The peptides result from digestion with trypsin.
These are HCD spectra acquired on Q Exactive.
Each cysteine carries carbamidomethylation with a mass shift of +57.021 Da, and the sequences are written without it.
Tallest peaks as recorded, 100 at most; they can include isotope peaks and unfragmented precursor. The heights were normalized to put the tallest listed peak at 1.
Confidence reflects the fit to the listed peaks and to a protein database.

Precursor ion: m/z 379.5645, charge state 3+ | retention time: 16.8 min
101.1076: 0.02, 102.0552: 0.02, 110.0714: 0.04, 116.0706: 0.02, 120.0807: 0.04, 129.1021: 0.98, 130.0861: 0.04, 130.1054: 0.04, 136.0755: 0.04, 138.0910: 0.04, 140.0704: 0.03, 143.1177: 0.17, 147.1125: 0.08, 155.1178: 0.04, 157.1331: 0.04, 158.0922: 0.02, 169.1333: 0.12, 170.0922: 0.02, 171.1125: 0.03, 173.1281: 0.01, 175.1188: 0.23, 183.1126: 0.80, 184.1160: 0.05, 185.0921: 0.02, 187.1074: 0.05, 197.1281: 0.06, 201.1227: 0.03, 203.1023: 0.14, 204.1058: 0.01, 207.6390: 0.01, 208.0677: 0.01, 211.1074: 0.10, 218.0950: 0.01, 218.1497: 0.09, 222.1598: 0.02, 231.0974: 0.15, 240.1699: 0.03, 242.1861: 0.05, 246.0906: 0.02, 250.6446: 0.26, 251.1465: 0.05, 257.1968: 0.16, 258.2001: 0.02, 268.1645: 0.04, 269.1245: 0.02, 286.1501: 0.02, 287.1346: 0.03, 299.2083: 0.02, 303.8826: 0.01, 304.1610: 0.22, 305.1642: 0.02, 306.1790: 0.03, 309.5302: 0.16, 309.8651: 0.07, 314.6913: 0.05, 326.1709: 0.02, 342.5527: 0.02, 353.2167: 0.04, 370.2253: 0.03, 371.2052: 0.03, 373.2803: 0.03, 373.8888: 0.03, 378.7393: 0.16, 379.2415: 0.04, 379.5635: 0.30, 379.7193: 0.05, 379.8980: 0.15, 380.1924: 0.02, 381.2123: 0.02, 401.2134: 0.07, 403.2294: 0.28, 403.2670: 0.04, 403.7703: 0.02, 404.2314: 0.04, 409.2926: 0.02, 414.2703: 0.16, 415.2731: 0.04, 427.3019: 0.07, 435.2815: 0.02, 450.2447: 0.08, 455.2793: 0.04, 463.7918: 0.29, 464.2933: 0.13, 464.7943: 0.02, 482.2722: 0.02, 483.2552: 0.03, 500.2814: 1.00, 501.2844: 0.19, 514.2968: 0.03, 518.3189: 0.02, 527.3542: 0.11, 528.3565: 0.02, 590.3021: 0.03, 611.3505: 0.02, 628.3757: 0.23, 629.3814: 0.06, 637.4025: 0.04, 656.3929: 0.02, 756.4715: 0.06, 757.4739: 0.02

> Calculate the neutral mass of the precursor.
Applying (m/z − 1.00728) × 3 yields 1135.672 Da.

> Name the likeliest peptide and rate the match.
[Gln->pyro-Glu]-QVGLKKPVER
How sure: 99%

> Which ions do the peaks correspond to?
175.1188: y1
304.1610: y2
403.2294: y3
500.2814: y4
250.6446: y4++
628.3757: y5
314.6913: y5++
756.4715: y6
435.2815: y7++
463.7918: y8++
309.5302: y8+++
342.5527: y9+++
211.1074: b2
381.2123: b4
637.4025: b6
158.0922: y1-NH3
286.1501: y2-H2O
287.1346: y2-NH3
482.2722: y4-H2O
483.2552: y4-NH3
611.3505: y5-NH3
306.1790: y5-NH3++
370.2253: y6-NH3++
455.2793: y8-NH3++
183.1126: a2
353.2167: a4
373.8888: precursor-NH3+++
379.5635: precursor+++
143.1177: internal GL-CO
169.1333: internal PV-CO
171.1125: internal GL
197.1281: internal PV
242.1861: internal LK
257.1968: internal KK
299.2083: internal GLK
326.1709: internal PVE
427.3019: internal GLKK
101.1076: imm. K
102.0552: imm. E
184.1160: a2 isotope
251.1465: y4++ isotope
258.2001: internal KK isotope
305.1642: y2 isotope
309.8651: y8+++ isotope
379.8980: precursor+++ isotope
404.2314: y3 isotope
464.2933: y8++ isotope
464.7943: y8++ 2nd isotope
501.2844: y4 isotope
629.3814: y5 isotope
757.4739: y6 isotope